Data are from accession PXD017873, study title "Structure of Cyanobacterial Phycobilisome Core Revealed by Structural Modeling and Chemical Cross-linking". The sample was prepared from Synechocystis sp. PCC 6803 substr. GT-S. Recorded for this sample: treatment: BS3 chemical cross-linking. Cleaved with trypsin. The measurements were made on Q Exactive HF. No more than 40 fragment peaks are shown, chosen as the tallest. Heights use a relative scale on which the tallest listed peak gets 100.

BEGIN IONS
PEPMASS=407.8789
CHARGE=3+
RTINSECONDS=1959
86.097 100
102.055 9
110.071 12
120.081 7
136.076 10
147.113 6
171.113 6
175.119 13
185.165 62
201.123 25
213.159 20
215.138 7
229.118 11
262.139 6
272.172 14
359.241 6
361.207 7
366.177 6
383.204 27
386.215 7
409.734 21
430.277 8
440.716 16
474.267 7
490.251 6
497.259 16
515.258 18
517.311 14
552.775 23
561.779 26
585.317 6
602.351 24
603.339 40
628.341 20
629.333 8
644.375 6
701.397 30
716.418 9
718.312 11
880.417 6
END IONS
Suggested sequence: VEIDHLENPR
Confidence: 99%
Next best: none
PTMs: none
Molecular formula: C52H84N16O18
Calculated mass: 1220.6149 Da
Intensity explained: 51%
Cleavages seen: 9 of 9
Protein match: Sulfolipid biosynthesis protein SqdB (sqdB, P73128)
Position in protein: 317-326
Protein's organism: Synechocystis sp.
Peaks accounted for:
y1	175.12
y2	272.17
y3	386.22
y4	515.26
y5	628.34
y6^2	383.20
y7^2	440.72
y8^2	497.26
y9^2	561.78
b2	229.12
y9-H2O^2	552.78
a2	201.12
int IDH	366.18
immonium L/I	86.10
immonium E	102.06
immonium H	110.07